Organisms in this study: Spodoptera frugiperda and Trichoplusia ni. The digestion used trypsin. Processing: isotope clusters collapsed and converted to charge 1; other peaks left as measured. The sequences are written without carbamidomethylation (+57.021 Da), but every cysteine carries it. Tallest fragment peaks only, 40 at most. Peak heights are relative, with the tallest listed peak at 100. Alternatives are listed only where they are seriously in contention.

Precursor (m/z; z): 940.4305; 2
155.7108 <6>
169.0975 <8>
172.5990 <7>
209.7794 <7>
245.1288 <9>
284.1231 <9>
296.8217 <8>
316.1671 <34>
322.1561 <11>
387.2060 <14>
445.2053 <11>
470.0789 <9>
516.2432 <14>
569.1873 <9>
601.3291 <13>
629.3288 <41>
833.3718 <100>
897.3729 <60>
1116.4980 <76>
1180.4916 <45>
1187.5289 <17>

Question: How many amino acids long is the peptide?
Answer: The peptide is 17 residues long.

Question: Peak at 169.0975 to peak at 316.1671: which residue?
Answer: The two peaks differ by 147.0696; this matches phenylalanine (F), residue mass 147.0684.

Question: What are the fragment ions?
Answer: y2 +M[+15.9949]R (322.1561), y7 (897.3729), y10 +PAD (1180.4916), b2 +AP (169.0975), b3 +F (316.1671), b4 +A (387.2060), b5 +E (516.2432), b6 +L (629.3288), y10-CH4SO (1116.4980), y11-CH4SO (1187.5289), int(PF) (245.1288), int(PAD) (284.1231), int(PFAE) (445.2053)

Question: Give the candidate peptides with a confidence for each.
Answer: APFAELAPADPSFEDM[+15.9949]R (confidence 0.99)